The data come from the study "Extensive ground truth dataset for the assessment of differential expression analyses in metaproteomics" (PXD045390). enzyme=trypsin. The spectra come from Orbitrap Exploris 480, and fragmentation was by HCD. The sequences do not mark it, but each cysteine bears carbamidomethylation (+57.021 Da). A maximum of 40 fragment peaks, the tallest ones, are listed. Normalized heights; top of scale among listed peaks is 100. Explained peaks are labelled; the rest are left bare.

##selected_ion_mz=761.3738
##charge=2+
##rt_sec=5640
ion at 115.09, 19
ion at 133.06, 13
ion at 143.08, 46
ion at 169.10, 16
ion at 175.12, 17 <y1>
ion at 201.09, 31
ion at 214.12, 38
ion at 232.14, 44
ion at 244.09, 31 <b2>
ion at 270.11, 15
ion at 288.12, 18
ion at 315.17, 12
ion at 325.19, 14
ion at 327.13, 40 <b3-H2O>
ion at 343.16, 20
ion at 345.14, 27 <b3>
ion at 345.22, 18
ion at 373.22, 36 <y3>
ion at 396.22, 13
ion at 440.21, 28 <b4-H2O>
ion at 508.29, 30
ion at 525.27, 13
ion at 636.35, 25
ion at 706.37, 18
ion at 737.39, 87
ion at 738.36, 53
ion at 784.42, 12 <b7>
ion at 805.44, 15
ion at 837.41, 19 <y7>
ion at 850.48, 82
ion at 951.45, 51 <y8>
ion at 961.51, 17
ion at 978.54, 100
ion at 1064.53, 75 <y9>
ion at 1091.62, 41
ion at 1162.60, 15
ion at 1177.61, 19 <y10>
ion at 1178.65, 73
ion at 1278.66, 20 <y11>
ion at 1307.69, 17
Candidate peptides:
1) DQTILNVSYDPTR (65%)
2) DQTLLNVSYDPTR (25%)